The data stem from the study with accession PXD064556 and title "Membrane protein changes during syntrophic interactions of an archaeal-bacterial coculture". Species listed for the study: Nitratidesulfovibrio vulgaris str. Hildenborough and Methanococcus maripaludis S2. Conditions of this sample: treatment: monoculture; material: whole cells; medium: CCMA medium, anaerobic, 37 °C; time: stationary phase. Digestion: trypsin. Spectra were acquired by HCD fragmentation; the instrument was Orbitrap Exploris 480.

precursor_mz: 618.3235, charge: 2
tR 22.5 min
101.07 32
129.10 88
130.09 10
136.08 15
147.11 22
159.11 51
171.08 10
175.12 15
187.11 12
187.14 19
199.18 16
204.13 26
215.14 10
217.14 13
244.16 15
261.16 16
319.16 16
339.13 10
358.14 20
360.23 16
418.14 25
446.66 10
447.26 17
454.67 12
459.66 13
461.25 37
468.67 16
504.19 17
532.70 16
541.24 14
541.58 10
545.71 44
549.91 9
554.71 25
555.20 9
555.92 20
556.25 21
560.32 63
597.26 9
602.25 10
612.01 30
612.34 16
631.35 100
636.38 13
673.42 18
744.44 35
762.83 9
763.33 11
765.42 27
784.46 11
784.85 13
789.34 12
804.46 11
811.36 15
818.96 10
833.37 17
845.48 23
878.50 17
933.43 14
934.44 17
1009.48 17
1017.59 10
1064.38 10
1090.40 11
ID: NDQIEYIVNK (confidence 90%)
Chemical formula: C54H86N14O19
Monoisotopic mass: 1234.6194 Da
Precursor error: +10.6 ppm
Cleavages seen: 7 of 9
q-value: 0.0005
Neutral mass: 1234.632 Da
Order not fixed by the main ion series: N1-Q3
Explained peaks: immonium Q at 101.07, y1-H2O at 129.10, y1-NH3 at 130.09, immonium Y at 136.08, y1 at 147.11, y2 at 261.16, b3 at 358.14, y3 at 360.23, y5 at 636.38, b6 at 763.33, y6 at 765.42, y7 at 878.50